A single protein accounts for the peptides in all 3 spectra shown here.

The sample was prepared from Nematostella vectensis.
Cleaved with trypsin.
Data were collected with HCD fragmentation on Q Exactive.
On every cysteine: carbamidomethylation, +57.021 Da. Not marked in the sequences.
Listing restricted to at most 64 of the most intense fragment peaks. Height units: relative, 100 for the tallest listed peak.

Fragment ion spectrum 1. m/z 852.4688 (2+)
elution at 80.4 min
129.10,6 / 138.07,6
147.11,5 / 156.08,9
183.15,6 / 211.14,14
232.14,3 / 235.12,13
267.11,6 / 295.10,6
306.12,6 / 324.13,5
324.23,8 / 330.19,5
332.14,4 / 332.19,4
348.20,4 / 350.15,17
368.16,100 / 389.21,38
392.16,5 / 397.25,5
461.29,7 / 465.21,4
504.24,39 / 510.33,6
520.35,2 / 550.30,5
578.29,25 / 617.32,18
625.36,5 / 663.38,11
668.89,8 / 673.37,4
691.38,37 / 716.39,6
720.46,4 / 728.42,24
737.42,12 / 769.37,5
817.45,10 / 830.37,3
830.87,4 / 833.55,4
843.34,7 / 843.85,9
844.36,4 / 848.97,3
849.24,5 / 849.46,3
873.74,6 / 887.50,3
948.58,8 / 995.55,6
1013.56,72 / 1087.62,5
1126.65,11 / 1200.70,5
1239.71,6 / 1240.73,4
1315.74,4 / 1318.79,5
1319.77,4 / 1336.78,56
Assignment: TEHPLLPVTVIN[Deamidated]GGQK, almost certain
Fragment matches: 147.11 is y1 | 332.19 is y3 | 389.21 is y4 | 504.24 is y5 | 617.32 is y6 | 716.39 is y7 | 817.45 is y8 | 1013.56 is y10 | 1126.65 is y11 | 1336.78 is y13 | 668.89 is y13 2+ | 737.42 is y14 2+ | 368.16 is b3 | 465.21 is b4 | 578.29 is b5 | 691.38 is b6 | 887.50 is b8 | 1087.62 is b10 | 1200.70 is b11 | 129.10 is y1-H2O | 995.55 is y10-H2O | 728.42 is y14-H2O 2+ | 350.15 is b3-H2O | 673.37 is b6-H2O | 550.30 is a5 | 663.38 is a6 | 183.15 is internal PL-CO | 211.14 is internal PL | 235.12 is internal HP | 267.11 is internal EH | 324.23 is internal PLL | 348.20 is internal HPL | 397.25 is internal PVTV | 461.29 is internal HPLL | 510.33 is internal PVTVI | 520.35 is internal PLLPV | 625.36 is internal PVTVIN[Deamidated]

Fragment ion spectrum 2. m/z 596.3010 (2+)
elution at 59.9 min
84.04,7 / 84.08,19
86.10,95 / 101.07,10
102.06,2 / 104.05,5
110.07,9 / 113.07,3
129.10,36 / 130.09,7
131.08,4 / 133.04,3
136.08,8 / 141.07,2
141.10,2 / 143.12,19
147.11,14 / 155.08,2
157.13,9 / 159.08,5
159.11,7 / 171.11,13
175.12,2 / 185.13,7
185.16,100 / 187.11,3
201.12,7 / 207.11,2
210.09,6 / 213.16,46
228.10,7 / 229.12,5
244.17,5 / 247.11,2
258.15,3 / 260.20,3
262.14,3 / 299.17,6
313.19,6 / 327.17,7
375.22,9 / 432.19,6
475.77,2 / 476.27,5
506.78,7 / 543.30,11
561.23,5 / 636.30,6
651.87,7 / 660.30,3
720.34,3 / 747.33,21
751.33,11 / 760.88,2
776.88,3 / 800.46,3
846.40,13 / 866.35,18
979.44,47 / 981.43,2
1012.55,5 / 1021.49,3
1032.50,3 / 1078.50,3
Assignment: IVLDDCTVEK, almost certain
Fragment matches: 147.11 is y1 | 375.22 is y3 | 476.27 is y4 | 636.30 is y5 | 751.33 is y6 | 866.35 is y7 | 979.44 is y8 | 1078.50 is y9 | 213.16 is b2 | 129.10 is y1-H2O | 130.09 is y1-NH3 | 258.15 is y2-H2O | 185.16 is a2 | 201.12 is internal TV | 229.12 is internal LD | 84.04 is E-H2O immonium | 84.08 is K-NH3 immonium | 86.10 is L/I immonium | 102.06 is E immonium | 133.04 is C(cam) immonium

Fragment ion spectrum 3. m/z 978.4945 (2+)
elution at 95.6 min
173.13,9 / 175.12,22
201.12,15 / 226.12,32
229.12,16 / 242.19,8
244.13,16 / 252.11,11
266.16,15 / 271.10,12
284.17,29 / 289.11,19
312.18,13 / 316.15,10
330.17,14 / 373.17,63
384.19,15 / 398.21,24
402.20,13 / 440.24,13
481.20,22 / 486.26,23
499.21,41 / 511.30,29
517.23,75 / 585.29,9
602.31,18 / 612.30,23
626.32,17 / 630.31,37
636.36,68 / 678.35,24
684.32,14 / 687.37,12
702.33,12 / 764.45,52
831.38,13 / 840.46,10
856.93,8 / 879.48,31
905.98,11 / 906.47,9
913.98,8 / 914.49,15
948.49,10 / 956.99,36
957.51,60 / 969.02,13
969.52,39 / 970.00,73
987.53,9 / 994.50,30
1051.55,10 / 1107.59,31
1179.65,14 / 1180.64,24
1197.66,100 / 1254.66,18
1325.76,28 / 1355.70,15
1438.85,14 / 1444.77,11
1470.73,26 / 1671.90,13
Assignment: [Carbamyl]-TVELDTFLDDKPVQHR, highly likely
Fragment matches: 175.12 is y1 | 312.18 is y2 | 440.24 is y3 | 636.36 is y5 | 764.45 is y6 | 879.48 is y7 | 994.50 is y8 | 1107.59 is y9 | 1254.66 is y10 | 1355.70 is y11 | 678.35 is y11 2+ | 1470.73 is y12 | 856.93 is y14 2+ | 906.47 is y15 2+ | 244.13 is b2 | 373.17 is b3 | 486.26 is b4 | 702.33 is b6 | 226.12 is b2-H2O | 684.32 is b6-H2O | 831.38 is b7-H2O | 330.17 is internal LDT

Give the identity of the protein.
Gelsolin-like domain-containing protein (NEMVEDRAFT_v1g243391, A7S7K4).

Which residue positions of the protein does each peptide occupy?
TVELDTFLDDKPVQHR (111-126), IVLDDCTVEK (236-245), TEHPLLPVTVINGGQK (343-358).

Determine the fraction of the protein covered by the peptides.
42 of 366 residues covered (11%).